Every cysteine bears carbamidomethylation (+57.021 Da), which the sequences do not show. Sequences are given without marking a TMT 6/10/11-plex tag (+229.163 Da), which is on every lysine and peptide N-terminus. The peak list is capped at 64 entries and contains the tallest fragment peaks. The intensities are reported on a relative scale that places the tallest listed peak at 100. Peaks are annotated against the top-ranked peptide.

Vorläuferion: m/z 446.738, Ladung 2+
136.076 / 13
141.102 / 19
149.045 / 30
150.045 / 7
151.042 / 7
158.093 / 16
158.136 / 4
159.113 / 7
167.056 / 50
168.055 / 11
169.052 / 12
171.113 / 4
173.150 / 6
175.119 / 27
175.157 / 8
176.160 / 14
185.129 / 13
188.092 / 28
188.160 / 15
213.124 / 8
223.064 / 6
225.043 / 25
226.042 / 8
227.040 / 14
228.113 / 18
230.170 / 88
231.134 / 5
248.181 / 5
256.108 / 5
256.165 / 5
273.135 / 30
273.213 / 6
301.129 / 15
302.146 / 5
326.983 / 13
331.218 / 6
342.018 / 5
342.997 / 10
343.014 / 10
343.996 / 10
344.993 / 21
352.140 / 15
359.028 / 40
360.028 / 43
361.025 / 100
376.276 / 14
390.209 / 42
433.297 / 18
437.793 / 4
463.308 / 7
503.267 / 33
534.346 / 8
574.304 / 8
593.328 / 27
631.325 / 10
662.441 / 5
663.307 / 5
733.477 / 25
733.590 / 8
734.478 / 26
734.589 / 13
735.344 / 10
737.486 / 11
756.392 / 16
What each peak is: 175.119: y1 +R, 390.209: y4 +AGS, 331.218: b1 +T, 503.267: b3 +GN[+0.9840], 574.304: b4 +A, 631.325: b5 +G, 158.093: y1-NH3, 302.146: y3-NH3, 230.170: whole tag
Potential peptides:
1. TGN[+0.9840]AGSR [70%]
2. other [30%]
Measured neutral mass: 891.461 Da

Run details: Organism of origin: Mus musculus. Liver lysed in urea/CHAPS buffer, desalted, TMT-10-plex labelled; nano-UPLC (C18, 150 min gradient) on Q Exactive HF; search against mouse UniProt in ProteomeDiscoverer 2.2. Recorded for this sample: material: liver. The peptides result from digestion with trypsin. Mass spectrometer used: Q Exactive HF.